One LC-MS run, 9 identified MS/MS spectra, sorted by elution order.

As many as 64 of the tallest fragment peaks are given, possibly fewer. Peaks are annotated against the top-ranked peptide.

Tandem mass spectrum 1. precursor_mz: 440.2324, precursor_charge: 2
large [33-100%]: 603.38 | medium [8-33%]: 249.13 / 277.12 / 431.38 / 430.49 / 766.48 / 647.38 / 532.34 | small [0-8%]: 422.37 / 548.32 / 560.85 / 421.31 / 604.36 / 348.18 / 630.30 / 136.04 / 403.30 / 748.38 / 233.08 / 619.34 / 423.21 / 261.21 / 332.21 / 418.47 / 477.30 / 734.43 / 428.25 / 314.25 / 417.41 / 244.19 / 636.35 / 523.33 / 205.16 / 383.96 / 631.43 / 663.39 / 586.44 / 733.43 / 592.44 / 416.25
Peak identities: 261.21 y2 +NK; 332.21 y3 +A; 403.30 y4 +A; 532.34 y5 +E; 603.38 y6 +A; 766.48 y7 +Y; 277.12 b2 +IY; 348.18 b3 +A; 477.30 b4 +E; 548.32 b5 +A; 619.34 b6 +A; 733.43 b7 +N; 748.38 y7-H2O; 249.13 a2; 431.38 prec-H2O++; 136.04 imm Y; 604.36 y6 isotope
Top candidate: IYAEAANK - secure
Monoisotopic mass: 878.4498 Da
Intensity explained: 77%
Bond coverage: 7 of 7
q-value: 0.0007
Precursor neutral mass: 878.450 Da

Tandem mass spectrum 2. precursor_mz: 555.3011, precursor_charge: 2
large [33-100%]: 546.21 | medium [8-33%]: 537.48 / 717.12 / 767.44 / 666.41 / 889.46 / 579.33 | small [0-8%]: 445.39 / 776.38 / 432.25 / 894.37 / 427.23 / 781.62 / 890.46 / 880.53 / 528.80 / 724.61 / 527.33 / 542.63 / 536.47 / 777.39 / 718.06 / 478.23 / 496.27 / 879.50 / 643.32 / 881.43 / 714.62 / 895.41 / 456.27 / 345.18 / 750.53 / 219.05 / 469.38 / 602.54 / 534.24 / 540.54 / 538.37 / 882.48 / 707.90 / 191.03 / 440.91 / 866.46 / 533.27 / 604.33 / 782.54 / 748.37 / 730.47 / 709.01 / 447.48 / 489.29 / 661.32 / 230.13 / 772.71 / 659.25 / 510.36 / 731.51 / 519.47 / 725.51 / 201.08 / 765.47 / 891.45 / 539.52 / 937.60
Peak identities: 345.18 y3 +GLR; 432.25 y4 +S; 579.33 y5 +F; 666.41 y6 +S; 767.44 y7 +T; 880.53 y8 +I; 440.91 y8++; 427.23 b4-NH3; 546.21 prec-H2O++; 881.43 y8 isotope
Top candidate: QTITSFSGLR - secure
Monoisotopic mass: 1108.5877 Da
Intensity explained: 47%
Bond coverage: 6 of 9
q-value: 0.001
Precursor neutral mass: 1108.588 Da

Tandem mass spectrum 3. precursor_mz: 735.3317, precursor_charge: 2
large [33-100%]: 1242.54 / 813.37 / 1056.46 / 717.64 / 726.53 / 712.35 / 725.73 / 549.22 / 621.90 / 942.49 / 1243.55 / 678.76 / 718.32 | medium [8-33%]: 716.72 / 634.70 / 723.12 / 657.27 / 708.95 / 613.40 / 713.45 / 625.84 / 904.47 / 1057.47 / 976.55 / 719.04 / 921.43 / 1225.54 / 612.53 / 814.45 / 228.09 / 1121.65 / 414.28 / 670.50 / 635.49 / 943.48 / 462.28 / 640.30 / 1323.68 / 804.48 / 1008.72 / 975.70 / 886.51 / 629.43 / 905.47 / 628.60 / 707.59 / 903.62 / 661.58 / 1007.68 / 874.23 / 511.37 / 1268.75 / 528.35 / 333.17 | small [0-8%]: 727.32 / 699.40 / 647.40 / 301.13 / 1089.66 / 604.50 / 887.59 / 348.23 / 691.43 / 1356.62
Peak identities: 333.17 y3 +ADK; 462.28 y4 +E; 549.22 y5 +S; 712.35 y6 +Y; 813.37 y7 +T; 942.49 y8 +E; 1056.46 y9 +N; 1242.54 y10 +W; 621.90 y10++; 1356.62 y11 +N; 678.76 y11++; 228.09 b2 +IN; 414.28 b3 +W; 528.35 b4 +N; 657.27 b5 +E; 921.43 b7 +TY; 1323.68 b11; 1225.54 y10-NH3; 511.37 b4-NH3; 640.30 b5-NH3; 904.47 b7-NH3; 726.53 prec-H2O++; 713.45 y6 isotope; 814.45 y7 isotope; 905.47 b7-NH3 isotope; 943.48 y8 isotope; 1057.47 y9 isotope; 1243.55 y10 isotope
Top candidate: INWNETYSEADK - secure
Monoisotopic mass: 1468.6470 Da
Intensity explained: 60%
Bond coverage: 10 of 11
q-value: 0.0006
Precursor neutral mass: 1468.649 Da

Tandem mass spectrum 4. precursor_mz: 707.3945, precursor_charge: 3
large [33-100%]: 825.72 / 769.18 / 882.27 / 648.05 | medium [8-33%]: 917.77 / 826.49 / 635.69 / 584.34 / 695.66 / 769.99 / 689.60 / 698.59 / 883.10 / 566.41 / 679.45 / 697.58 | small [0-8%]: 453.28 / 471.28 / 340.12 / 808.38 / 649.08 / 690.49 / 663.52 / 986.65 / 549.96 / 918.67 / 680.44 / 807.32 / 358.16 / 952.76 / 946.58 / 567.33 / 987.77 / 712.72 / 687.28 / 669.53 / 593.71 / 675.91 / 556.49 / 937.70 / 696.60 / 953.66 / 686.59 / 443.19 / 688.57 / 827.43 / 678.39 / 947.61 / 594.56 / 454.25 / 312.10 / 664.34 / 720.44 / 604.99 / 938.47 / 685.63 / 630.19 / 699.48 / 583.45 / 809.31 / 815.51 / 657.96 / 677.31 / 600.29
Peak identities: 815.51 y8; 549.96 y11++ +GPE; 648.05 y13++ +PV; 769.18 y15++ +IE; 825.72 y16++ +L; 882.27 y17++ +I; 917.77 y18++ +A; 635.69 y19+++ +A; 358.16 b5; 471.28 b6 +I; 584.34 b7 +L; 697.58 b8 +I; 566.41 b7-H2O; 679.45 b8-H2O; 567.33 b7-H2O isotope; 680.44 b8-H2O isotope
Top candidate: GGTAAILIEPVGPESGTRPVAK - probable
Monoisotopic mass: 2119.1637 Da
Intensity explained: 64%
Bond coverage: 9 of 21
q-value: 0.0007
Precursor neutral mass: 2119.162 Da

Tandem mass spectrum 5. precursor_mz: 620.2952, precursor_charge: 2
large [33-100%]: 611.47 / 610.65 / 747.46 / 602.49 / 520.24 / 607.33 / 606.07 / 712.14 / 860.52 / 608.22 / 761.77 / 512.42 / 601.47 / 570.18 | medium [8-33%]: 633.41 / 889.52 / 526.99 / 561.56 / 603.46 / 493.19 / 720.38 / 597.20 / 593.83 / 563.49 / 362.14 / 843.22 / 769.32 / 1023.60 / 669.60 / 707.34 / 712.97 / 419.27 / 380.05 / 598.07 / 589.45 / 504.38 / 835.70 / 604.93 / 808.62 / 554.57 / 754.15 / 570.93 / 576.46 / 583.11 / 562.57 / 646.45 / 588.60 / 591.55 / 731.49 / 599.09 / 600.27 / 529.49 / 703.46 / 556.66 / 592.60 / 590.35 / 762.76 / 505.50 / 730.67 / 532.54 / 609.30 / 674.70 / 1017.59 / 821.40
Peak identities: 419.27 y3 +EDR; 520.24 y4 +T; 633.41 y5 +L; 747.46 y6 +N; 860.52 y7 +L; 1023.60 y8 +Y; 512.42 y8++; 380.05 b3 +DTY; 493.19 b4 +L; 607.33 b5 +N; 720.38 b6 +L; 821.40 b7 +T; 362.14 b3-H2O; 611.47 prec-H2O++
Top candidate: DTYLNLTEDR - secure
Monoisotopic mass: 1238.5779 Da
Intensity explained: 33%
Bond coverage: 6 of 9
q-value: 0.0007
Precursor neutral mass: 1238.576 Da

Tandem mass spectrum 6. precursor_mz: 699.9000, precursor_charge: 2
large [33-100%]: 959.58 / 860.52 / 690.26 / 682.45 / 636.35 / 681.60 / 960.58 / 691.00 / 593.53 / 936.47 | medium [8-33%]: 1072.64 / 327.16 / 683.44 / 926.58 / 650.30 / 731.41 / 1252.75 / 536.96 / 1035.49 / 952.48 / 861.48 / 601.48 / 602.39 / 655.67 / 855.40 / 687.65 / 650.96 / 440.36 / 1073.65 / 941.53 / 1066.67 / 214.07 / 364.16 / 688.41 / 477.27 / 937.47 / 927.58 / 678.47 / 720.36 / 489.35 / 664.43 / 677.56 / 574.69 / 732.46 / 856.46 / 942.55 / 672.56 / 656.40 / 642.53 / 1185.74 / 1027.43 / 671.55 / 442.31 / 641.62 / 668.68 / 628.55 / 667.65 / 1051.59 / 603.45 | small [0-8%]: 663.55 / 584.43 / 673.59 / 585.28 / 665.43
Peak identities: 489.35 y4; 602.39 y5 +L; 731.41 y6 +E; 860.52 y7 +E; 959.58 y8 +V; 1072.64 y9 +I; 536.96 y9++; 1185.74 y10 +L; 593.53 y10++; 214.07 b2 +VN; 327.16 b3 +L; 440.36 b4 +I; 1066.67 b9; 1252.75 b11 +GE; 584.43 y5-H2O; 941.53 y8-H2O; 691.00 prec-H2O++; 603.45 y5 isotope; 732.46 y6 isotope; 861.48 y7 isotope; 960.58 y8 isotope; 1073.65 y9 isotope
Top candidate: VNLIVEELRGEK - secure
Monoisotopic mass: 1397.7878 Da
Intensity explained: 45%
Bond coverage: 9 of 11
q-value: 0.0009
Precursor neutral mass: 1397.785 Da

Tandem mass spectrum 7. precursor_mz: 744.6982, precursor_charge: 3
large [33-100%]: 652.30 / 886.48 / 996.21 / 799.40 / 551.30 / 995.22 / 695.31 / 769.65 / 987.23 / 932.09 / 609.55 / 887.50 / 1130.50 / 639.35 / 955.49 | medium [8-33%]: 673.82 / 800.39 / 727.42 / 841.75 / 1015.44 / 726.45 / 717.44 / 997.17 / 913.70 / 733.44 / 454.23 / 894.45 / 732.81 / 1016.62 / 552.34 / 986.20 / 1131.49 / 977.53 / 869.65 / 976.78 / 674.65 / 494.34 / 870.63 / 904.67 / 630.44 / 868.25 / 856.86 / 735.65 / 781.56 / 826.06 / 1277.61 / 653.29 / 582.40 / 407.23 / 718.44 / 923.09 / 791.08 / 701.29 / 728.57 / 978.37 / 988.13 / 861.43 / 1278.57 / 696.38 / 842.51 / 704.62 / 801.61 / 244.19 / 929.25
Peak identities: 244.19 y2 +PK; 407.23 y3 +Y; 494.34 y4 +S; 551.30 y5 +G; 652.30 y6 +T; 799.40 y7 +F; 886.48 y8 +S; 1015.44 y9 +E; 1130.50 y10 +D; 1277.61 y11 +F; 639.35 y11++; 769.65 y13++ +PY; 826.06 y14++ +L; 932.09 y16++ +PD; 996.21 y17++ +K; 582.40 b5; 695.31 b6 +L; 955.49 b8 +PY; 609.55 b10++ +FD; 673.82 b11++ +E; 717.44 b12++ +S; 791.08 b13++ +F; 913.70 b16++ +TGS; 995.22 b17++ +Y; 630.44 y11-H2O++; 923.09 y16-H2O++; 552.34 y5 isotope; 653.29 y6 isotope; 696.38 b6 isotope; 800.39 y7 isotope; 887.50 y8 isotope; 1016.62 y9 isotope; 1131.49 y10 isotope; 1278.57 y11 isotope
Top candidate: LQKPDLPYFDESFTGSYPK - secure
Monoisotopic mass: 2231.0787 Da
Intensity explained: 67%
Bond coverage: 14 of 18
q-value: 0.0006
Precursor neutral mass: 2231.073 Da

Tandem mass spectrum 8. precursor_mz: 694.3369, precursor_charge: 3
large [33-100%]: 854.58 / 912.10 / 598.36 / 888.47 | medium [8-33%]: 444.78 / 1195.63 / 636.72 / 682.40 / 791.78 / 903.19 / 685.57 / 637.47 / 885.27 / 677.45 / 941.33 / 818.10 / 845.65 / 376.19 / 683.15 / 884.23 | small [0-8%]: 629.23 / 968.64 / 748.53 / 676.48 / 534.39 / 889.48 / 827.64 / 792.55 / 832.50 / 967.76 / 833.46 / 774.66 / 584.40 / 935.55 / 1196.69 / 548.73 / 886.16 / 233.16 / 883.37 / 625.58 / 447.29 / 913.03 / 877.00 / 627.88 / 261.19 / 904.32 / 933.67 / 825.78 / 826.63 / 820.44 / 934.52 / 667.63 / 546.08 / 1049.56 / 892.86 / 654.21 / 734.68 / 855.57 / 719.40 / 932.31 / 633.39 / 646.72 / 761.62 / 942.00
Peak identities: 447.29 y4; 534.39 y5 +S; 633.39 y6 +V; 748.53 y7 +D; 1049.56 y9 +DW; 625.58 y11++ +TV; 941.33 y16++; 719.40 b6; 832.50 b7 +L; 818.10 b14++
Top candidate: TVEPEYLTVDWDVSTAQK - probable
Monoisotopic mass: 2080.0001 Da
Intensity explained: 9%
Bond coverage: 8 of 17
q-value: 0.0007
Precursor neutral mass: 2079.989 Da

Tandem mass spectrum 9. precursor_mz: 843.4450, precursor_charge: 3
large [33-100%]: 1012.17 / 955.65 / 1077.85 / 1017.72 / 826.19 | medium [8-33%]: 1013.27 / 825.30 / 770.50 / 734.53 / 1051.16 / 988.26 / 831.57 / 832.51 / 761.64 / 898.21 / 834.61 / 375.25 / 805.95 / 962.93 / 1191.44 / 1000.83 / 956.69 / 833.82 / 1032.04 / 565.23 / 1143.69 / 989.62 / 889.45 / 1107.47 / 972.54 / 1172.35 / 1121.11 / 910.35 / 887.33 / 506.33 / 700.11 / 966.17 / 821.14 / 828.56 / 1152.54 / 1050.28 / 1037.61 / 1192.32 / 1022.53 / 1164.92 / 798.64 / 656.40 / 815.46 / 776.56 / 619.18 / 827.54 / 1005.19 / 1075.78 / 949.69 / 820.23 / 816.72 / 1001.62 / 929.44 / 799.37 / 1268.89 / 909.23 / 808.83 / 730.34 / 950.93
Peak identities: 375.25 y3 +DIK; 506.33 y4 +M; 734.53 y6 +EV; 989.62 y9 +AAL; 929.44 y17++; 887.33 b9; 656.40 b13++; 770.50 b15++ +VE; 805.95 b16++ +A; 898.21 b18++ +AL; 1012.17 b20++ +EV; 1077.85 b21++ +M; 972.54 y9-NH3
Top candidate: TGLNTIATDPDLVVEAALEVMDIK - probable
Monoisotopic mass: 2527.3091 Da
Intensity explained: 29%
Bond coverage: 8 of 23
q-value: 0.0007
Precursor neutral mass: 2527.313 Da

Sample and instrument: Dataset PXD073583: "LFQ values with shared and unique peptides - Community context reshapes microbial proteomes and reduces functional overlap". Sample details: medium: YCFA medium. Peptides were produced with trypsin as the protease. Which fragmentation method? CID. Fragments were measured at unit resolution, so match them within 0.5 m/z.